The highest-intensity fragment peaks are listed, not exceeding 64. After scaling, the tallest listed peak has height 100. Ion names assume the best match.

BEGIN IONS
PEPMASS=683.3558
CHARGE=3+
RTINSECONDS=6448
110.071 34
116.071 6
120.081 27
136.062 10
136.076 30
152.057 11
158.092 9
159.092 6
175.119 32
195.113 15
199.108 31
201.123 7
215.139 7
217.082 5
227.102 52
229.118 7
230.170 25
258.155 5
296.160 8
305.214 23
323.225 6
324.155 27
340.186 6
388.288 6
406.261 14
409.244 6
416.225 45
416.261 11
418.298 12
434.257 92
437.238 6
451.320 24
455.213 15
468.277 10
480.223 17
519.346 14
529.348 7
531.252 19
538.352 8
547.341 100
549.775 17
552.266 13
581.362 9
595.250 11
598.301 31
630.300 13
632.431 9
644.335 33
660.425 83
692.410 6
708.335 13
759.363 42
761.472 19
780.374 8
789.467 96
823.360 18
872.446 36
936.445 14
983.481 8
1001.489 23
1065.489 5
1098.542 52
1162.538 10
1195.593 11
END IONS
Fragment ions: 158.092 [y1-NH3] | 175.119 [y1] | 195.113 [int. PP] | 199.108 [int. EP-CO] | 201.123 [int. ID-CO] | 227.102 [int. EP] | 229.118 [int. ID] | 258.155 [y2-CH4SO] | 305.214 [cleaved tag] | 324.155 [int. EPP] | 340.186 [int. LEP] | 406.261 [a1] | 416.225 [y4-CH4SO] | 434.257 [b1] | 437.238 [int. LEPP] | 455.213 [int. PEID] | 480.223 [y4] | 519.346 [a2] | 531.252 [y5-CH4SO] | 547.341 [b2] | 552.266 [int. PPEID] | 595.250 [y5] | 598.301 [y11-CH4SO^2] | 630.300 [y11^2] | 632.431 [a3] | 644.335 [y6-CH4SO] | 660.425 [b3] | 708.335 [y6] | 759.363 [y7-CH4SO] | 761.472 [a4] | 789.467 [b4] | 823.360 [y7] | 872.446 [y8-CH4SO] | 936.445 [y8] | 1001.489 [y9-CH4SO] | 1065.489 [y9] | 1098.542 [y10-CH4SO] | 1162.538 [y10] | 1195.593 [y11-CH4SO]
Best hit: [+304.2071]-EILEPPEIDLDASM[+15.9949]R
Estimated confidence: 99%
Modifications: a TMTpro tag on the N-terminus and oxidation on M14
Theoretical neutral mass: 2047.0468 Da
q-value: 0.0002
Protein's organism: Homo sapiens
Order not fixed by the main ion series: A12-M14

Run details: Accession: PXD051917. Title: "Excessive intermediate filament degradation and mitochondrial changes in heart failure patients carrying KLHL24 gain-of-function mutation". The sample derives from Homo sapiens. The protease here was trypsin. MS2 spectra: HCD, acquired on Orbitrap Exploris 480.